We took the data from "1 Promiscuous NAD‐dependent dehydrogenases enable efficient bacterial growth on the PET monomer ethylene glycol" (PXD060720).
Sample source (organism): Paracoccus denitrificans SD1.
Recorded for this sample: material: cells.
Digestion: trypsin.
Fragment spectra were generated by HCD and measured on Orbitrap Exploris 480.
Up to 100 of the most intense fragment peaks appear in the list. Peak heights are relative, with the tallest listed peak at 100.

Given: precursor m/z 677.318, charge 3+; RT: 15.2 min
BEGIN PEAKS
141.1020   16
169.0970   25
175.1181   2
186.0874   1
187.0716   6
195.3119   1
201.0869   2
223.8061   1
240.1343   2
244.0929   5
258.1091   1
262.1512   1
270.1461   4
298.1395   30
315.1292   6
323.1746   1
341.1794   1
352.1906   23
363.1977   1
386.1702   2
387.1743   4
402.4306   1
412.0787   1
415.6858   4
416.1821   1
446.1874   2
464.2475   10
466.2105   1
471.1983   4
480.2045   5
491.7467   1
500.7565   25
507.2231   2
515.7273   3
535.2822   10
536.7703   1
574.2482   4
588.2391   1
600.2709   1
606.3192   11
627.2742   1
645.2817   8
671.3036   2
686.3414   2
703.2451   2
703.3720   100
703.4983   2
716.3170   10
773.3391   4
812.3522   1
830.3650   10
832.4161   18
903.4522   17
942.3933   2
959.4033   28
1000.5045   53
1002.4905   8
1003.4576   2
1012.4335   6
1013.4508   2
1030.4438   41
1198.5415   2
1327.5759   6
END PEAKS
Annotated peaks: [(175.12, "y1+ +R"), (262.15, "y2+ +S"), (363.20, "y3+ +T"), (464.25, "y4+ +T"), (535.28, "y5+ +A"), (606.32, "y6+ +A"), (703.37, "y7+ +P"), (352.19, "y7++"), (832.42, "y8+ +E"), (903.45, "y9+ +A"), (1000.50, "y10+ +P"), (500.76, "y10++"), (446.19, "b4+"), (574.25, "b6+ +GA"), (645.28, "b7+ +A"), (716.32, "b8+ +A"), (773.34, "b9+ +G"), (387.17, "b9++"), (830.37, "b10+ +G"), (415.69, "b10++"), (959.40, "b11+ +E"), (480.20, "b11++"), (1030.44, "b12+ +A"), (515.73, "b12++"), (1198.54, "b14+ +PA"), (1327.58, "b15+ +E"), (686.34, "y7-NH3+"), (491.75, "y10-H2O++"), (627.27, "b7-H2O+"), (812.35, "b10-H2O+"), (471.20, "b11-H2O++"), (1012.43, "b12-H2O+"), (141.10, "internal-AP-CO"), (169.10, "internal-AP"), (186.09, "internal-AGG"), (187.07, "internal-GE"), (201.09, "internal-EA"), (240.13, "internal-APA"), (244.09, "internal-N[+0.9840]GA"), (258.11, "internal-GEA"), (298.14, "internal-EAP"), (315.13, "internal-N[+0.9840]GAA"), (341.18, "internal-PAAT")]
Putative peptide: KSDN[+0.9840]GAAAGGEAPAEPAATTSR
Certainty: strong
Modifications: deamidation on N4 | Calculated mass: 2028.9348 Da | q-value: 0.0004 | Protein match: Probable cytosol aminopeptidase (pepA, A1B0H0) | Position in protein: 138-159 | Measured neutral mass: 2028.932 Da | Order not shown by the fragments: K1-N4, G5-A6